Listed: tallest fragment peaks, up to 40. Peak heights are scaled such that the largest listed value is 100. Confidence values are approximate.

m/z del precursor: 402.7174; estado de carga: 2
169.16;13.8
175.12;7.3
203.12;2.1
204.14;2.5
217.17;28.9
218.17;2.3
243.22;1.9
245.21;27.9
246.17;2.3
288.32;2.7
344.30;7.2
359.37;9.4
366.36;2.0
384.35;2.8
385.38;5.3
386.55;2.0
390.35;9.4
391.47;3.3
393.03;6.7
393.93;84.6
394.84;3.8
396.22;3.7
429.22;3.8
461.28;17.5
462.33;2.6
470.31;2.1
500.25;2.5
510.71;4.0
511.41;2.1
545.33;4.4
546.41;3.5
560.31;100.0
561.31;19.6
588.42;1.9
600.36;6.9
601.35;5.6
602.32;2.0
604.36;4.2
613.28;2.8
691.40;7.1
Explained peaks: y2 204.14, y4 390.35, y5 461.28, y6 560.31, y7 691.40, b2 245.21, b3 344.30, b6 601.35, a2 217.17, parent-18^2+ 393.93, y4 isotope 391.47, y5 isotope 462.33, y6 isotope 561.31, b6 isotope 602.32
Proposed peptide: IMVAGEGK
Probability: 99%
Chemical formula: C34H61N9O11S; Monoisotopic mass: 803.4211 Da; Stretches of unproven order: G5-E6, G7-K8

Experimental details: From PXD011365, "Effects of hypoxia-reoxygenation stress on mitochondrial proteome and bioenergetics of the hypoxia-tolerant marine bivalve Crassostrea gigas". Origin (species): Magallana gigas. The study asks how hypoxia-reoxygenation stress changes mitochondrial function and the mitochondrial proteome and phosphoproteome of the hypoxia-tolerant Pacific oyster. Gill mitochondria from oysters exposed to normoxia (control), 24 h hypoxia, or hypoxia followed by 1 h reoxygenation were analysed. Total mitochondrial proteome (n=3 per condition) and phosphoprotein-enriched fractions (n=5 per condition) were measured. Sample conditions: material: gill mitochondria; extract: phosphoprotein-enriched mitochondrial proteins. Proteins were proteolysed with trypsin. Low-resolution MS/MS; allow 0.5 m/z on fragment masses.